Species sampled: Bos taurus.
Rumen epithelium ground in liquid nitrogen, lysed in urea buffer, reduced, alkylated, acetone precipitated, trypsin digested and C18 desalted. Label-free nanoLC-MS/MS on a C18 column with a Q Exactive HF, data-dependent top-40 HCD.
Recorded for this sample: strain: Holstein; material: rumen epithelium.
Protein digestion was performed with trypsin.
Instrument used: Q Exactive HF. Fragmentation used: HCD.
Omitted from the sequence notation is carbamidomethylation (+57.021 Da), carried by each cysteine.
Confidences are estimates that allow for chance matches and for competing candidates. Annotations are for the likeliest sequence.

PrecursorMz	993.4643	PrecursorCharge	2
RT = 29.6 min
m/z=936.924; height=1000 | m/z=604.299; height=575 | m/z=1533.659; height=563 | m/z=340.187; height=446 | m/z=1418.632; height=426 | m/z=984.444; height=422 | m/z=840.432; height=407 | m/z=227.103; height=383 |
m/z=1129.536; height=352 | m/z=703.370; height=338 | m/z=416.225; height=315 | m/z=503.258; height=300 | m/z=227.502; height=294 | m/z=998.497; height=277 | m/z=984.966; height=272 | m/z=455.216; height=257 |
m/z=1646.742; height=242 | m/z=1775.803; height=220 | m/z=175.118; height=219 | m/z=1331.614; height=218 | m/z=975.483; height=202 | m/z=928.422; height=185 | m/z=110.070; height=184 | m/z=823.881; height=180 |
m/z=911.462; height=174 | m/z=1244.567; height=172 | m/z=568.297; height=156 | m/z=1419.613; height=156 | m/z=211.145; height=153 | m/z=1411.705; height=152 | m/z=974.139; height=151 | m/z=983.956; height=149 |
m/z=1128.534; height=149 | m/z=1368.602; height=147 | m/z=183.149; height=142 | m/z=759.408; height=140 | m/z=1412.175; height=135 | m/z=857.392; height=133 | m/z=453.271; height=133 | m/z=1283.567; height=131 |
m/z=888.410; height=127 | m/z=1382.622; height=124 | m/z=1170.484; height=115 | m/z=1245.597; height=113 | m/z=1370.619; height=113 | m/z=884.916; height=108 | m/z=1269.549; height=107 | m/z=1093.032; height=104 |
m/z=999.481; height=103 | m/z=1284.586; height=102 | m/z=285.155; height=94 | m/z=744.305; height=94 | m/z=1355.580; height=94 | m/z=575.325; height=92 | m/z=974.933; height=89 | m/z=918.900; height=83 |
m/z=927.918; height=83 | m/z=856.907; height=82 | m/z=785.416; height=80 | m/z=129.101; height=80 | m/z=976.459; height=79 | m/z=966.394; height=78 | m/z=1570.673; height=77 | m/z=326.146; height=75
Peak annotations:
175.118 y1 +R
416.225 y4 +PSG
503.258 y5 +S
604.299 y6 +T
703.370 y7 +V
840.432 y8 +H
911.462 y9 +A
998.497 y10 +S
1129.536 y11 +M
1244.567 y12 +D
1331.614 y13 +S
1418.632 y14 +S
1533.659 y15 +D
1646.742 y16 +I
823.881 y16++
1775.803 y17 +E
888.410 y17++
936.924 y18++ +P
211.145 b2 +IP
340.187 b3 +E
453.271 b4 +I
568.297 b5 +D
857.392 b8 +SSD
1283.567 b12
1382.622 b13 +V
927.918 y18-H2O++
928.422 y18-NH3++
183.149 a2
984.444 precursor-H2O++
984.966 precursor-NH3++
227.103 int(PE)
455.216 int(PEID)
110.070 immonium H
Candidates, best first:
  IPEIDSSDMSAHVTSPSGR (firm, 99%)
Mass error: -1.0 ppm
Cleavages seen: 16 of 18
Protein: Filamin B (FLNB, E1BKX7)
Position in protein: 2152-2170
Observed mass: 1984.914 Da